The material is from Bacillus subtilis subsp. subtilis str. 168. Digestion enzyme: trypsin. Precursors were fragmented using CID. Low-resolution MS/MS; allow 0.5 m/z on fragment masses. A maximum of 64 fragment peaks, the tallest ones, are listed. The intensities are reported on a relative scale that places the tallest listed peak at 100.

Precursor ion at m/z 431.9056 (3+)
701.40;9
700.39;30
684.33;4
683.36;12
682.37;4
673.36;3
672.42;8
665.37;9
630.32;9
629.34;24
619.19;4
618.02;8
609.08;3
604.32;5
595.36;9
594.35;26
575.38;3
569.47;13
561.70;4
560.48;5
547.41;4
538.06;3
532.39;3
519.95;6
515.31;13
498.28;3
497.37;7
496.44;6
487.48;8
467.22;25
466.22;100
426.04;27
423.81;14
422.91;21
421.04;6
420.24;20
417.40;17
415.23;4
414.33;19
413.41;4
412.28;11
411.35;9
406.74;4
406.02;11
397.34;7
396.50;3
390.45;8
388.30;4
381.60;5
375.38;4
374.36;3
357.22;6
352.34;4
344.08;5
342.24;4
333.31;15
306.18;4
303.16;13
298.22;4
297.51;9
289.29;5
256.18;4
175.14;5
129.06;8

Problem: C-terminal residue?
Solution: Arginine, symbol R.

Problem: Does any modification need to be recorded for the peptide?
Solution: None to report.

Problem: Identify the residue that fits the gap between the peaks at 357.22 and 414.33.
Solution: A residue mass of 57.02, that of glycine (G), matches the observed gap of 57.11.

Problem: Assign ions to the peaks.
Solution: 175.14 [y1 +R]; 303.16 [y2 +Q]; 466.22 [y3 +Y]; 594.35 [y4 +K]; 665.37 [y5 +A]; 333.31 [y5 2+]; 390.45 [y6 2+ +N]; 519.95 [y9 2+ +TGT]; 569.47 [y10 2+ +V]; 256.18 [b2 +RV]; 357.22 [b3 +T]; 414.33 [b4 +G]; 515.31 [b5 +T]; 629.34 [b6 +N]; 700.39 [b7 +A]; 682.37 [b7-H2O]; 683.36 [b7-NH3]; 426.04 [p-H2O 3+]; 415.23 [b4 isotope]; 467.22 [y3 isotope]; 595.36 [y4 isotope]; 630.32 [b6 isotope]; 684.33 [b7-NH3 isotope]; 701.40 [b7 isotope]

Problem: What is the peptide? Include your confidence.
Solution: RVTGTNAKYQR (0.99)

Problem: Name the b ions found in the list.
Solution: b2, b3, b4, b5, b6 and b7.